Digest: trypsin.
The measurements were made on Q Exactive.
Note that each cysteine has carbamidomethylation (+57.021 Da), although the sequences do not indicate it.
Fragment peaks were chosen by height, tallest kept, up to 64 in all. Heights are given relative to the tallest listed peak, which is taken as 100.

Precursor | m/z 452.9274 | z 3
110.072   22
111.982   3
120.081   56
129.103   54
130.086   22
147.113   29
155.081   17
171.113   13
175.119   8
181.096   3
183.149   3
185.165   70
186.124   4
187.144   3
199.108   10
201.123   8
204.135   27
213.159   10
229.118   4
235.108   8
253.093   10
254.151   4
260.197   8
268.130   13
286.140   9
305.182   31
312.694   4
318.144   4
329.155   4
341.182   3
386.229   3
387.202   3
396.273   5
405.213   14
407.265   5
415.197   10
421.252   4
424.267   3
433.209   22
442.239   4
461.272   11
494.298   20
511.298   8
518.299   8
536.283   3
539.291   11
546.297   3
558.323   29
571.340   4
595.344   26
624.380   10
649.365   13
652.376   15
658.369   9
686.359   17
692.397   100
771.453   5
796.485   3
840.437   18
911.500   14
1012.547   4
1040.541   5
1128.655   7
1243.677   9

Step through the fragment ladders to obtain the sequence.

Precursor m/z = 452.9274, charge = 3+, neutral mass = 1355.760 Da.

y series, C-terminal residue first, counted from water plus a proton (19.018):
y1 147.113: +128.095 = K
y2 204.135: +57.022 = G
y3 305.182: +101.047 = T
y(n) 461.272: +156.090 = maybe R, or G + V; order not shown
y(n) 558.323: +97.051 = P
y(n) 1128.655: +570.332 = unidentified residues
y(n) 1243.677: +115.022 = D
Spacing between the final y ion and MH+: 113.09 = L/I

b ladder from the N-terminus, baseline proton = 1.007:
b2 229.118: +228.111 = maybe D + L/I, or E + V, or M + P; order not shown
b3 286.140: +57.022 = G
b4 442.239: +156.099 = R
b5 539.291: +97.052 = P
b6 652.376: +113.085 = L/I

The complement of y 558.323 lies 147.08 from b 652.376: F

That gives LDGRPLFP<156.090>TGK; these steps do not settle the rest. L stands for leucine or isoleucine, which have the same mass.

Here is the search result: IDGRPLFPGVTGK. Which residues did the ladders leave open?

Gap 156.090 -> GV (156.090)
Whole peptide: calculated 1355.756 Da, measured 1355.760.

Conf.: 0.99
Peaks accounted for:
m/z 120.08: Imm-F
m/z 129.10: y1-H2O
m/z 130.09: y1-NH3
m/z 147.11: y1
m/z 186.12: y2-H2O
m/z 201.12: a2
m/z 204.14: y2
m/z 229.12: b2
m/z 254.15: int PGV
m/z 268.13: b3-H2O
m/z 286.14: b3
m/z 305.18: y3
m/z 329.16: int DGR
m/z 424.27: int GRPL
m/z 442.24: b4
m/z 461.27: y5
m/z 511.30: a5
m/z 539.29: b5
m/z 558.32: y6
m/z 624.38: a6
m/z 652.38: b6
m/z 1128.66: y11
m/z 1243.68: y12
Probably co-isolated: IVPTSFLK (2+, m/z 452.78): b2 213.16, y2 260.20, y3 407.27, y4 494.30, y5 595.34, y6 692.40